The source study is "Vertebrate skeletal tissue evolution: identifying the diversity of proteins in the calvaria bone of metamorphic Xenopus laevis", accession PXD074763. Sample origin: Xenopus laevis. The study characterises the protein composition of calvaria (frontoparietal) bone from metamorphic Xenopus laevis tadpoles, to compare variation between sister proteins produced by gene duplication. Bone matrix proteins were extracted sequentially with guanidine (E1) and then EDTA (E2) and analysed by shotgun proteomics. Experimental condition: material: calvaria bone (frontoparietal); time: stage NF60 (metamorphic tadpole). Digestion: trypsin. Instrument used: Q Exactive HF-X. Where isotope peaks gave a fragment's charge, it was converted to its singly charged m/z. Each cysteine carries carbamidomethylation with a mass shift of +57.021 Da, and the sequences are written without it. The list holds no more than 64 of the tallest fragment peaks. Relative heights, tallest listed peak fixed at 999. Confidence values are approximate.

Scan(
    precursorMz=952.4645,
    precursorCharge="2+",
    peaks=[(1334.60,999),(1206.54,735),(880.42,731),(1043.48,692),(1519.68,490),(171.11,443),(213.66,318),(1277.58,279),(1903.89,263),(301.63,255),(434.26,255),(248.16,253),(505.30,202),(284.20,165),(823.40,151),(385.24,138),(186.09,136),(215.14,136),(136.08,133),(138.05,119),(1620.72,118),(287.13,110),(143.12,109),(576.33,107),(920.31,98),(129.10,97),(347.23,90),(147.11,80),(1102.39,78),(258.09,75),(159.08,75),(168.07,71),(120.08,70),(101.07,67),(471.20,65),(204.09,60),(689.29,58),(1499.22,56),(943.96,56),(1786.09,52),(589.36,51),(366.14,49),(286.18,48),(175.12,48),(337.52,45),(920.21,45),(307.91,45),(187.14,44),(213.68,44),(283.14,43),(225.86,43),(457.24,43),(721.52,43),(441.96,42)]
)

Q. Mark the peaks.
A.
mz,ion
147.11,y1 +K
248.16,y2 +T
347.23,y3 +V
434.26,y4 +S
505.30,y5 +A
576.33,y6 +A
823.40,y8 +SC
880.42,y9 +G
1043.48,y10 +Y
1206.54,y11 +Y
1277.58,y12 +A
1334.60,y13 +G
1519.68,y15 +GQ
1620.72,y16 +T
171.11,b2 +VA
284.20,b3 +L
385.24,b4 +T
129.10,y1-H2O
143.12,a2
159.08,TG internal
186.09,GQ internal
187.14,LT-CO internal
215.14,LT internal
286.18,ALT internal
287.13,TGQ internal
101.07,imm. Q
136.08,imm. Y

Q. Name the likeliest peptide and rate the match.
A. {"VALTGQGAYYGSCAASVTK": "99%"}